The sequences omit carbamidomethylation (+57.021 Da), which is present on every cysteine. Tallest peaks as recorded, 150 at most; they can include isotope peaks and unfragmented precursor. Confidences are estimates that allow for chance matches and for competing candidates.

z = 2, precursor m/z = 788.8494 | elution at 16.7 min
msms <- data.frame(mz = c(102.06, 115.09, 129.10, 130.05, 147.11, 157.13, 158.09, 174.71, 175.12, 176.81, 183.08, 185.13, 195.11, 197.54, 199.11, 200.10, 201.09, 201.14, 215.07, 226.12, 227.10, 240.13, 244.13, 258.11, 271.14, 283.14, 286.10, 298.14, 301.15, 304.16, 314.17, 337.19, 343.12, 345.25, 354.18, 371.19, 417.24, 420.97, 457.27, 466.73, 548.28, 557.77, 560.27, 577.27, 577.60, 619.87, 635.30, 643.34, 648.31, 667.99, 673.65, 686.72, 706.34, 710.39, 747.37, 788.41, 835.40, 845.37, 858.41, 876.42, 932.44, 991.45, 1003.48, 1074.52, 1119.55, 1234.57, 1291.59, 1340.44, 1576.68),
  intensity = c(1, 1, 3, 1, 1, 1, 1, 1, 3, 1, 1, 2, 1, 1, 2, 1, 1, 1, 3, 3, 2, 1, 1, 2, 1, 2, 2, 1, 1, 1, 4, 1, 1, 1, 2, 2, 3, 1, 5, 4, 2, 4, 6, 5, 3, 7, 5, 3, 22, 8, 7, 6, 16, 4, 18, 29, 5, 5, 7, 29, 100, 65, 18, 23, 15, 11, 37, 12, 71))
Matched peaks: 175.12 (y1) | 304.16 (y2) | 417.24 (y3) | 577.27 (y4) | 648.31 (y5) | 747.37 (y6) | 876.42 (y7) | 991.45 (y8) | 1119.55 (y9) | 560.27 (y9++) | 1234.57 (y10) | 1291.59 (y11) | 215.07 (b2) | 286.10 (b3) | 343.12 (b4) | 158.09 (y1-NH3) | 858.41 (y7-H2O) | 258.11 (a3) | 1576.68 (precursor) | 183.08 (int(EA-H2O)) | 201.09 (int(EA)) | 244.13 (int(DK)) | 301.15 (int(GDK)) | 102.06 (imm E)
Best hit: (fo)-GEAGDKDEVACLER
Estimated confidence: 0.90
Chemical formula: C62H101N19O27S
Intensity explained: 51%
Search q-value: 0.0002
Source protein: pyruvate dehydrogenase (acetyl-transferring) (CHLRE_03g194200v5, A0A2K3DYL5)
Observed mass: 1575.684 Da
Order taken from the database: G1-E2

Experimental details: The sample was prepared from Chlamydomonas reinhardtii. Sample conditions: material: cells, membrane-enriched pellet; treatment: UV-B; time: 16 h; medium: High Salt Medium. Digested with trypsin. Data were collected on Q Exactive HF.